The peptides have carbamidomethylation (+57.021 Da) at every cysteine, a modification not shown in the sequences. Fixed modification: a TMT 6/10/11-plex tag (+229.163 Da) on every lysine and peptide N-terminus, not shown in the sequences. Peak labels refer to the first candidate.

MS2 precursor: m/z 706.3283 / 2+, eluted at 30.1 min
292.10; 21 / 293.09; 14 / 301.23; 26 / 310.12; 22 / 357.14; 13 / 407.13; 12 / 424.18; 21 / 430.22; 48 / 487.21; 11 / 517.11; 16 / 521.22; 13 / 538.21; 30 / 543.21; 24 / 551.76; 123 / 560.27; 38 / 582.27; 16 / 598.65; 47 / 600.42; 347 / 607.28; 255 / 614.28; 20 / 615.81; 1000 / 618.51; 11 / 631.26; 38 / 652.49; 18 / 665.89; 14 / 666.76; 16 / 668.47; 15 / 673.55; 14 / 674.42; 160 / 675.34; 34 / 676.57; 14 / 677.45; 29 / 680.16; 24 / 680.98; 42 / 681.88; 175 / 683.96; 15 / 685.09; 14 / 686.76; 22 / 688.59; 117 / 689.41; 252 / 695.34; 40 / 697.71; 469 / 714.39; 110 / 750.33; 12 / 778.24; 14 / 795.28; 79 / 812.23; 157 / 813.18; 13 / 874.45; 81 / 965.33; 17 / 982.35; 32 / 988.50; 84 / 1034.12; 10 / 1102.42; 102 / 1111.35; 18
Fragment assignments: {"y2+ +QY": 310.12, "y3+ +N": 424.18, "y4+ +N": 538.21, "y6+ +NC": 812.23, "y8+ +GI": 982.35, "b1+ +A": 301.23, "b2+ +E": 430.22, "b4+ +GI": 600.42, "b5+ +N": 714.39, "b6+ +C": 874.45, "b7+ +N": 988.50, "b8+ +N": 1102.42, "y2-H2O+": 292.10, "y5-H2O+": 680.16, "y6-NH3+": 795.28, "parent-H2O++": 697.71, "y6+ M+1": 813.18}
Candidate: AEGINCNNQY
Posterior probability: 99%
Chemical formula: C55[13C]4H91N16[15N]O21S; Calculated mass: 1410.6401 Da; Error: +1.4 ppm; Intensity explained: 38%; Precursor neutral mass: 1410.642 Da; Order not fixed by the main ion series: G3-I4, Q9-Y10

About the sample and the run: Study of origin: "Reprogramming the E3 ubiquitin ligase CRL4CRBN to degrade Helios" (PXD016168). Origin (species): Homo sapiens. Sample conditions: run type: fraction series; strain: Jurkat; material: cells; health: T-cell acute lymphoblastic leukemia cell line; time: 4 hours; tmt channels: vehicle (DMSO) x3, ALV1 1 µM, ALV2 1 µM; fraction: 6. Digested with trypsin. Peptides were fragmented with CID and the spectra were recorded on Orbitrap Fusion Lumos. Fragment tolerance: 0.5 m/z.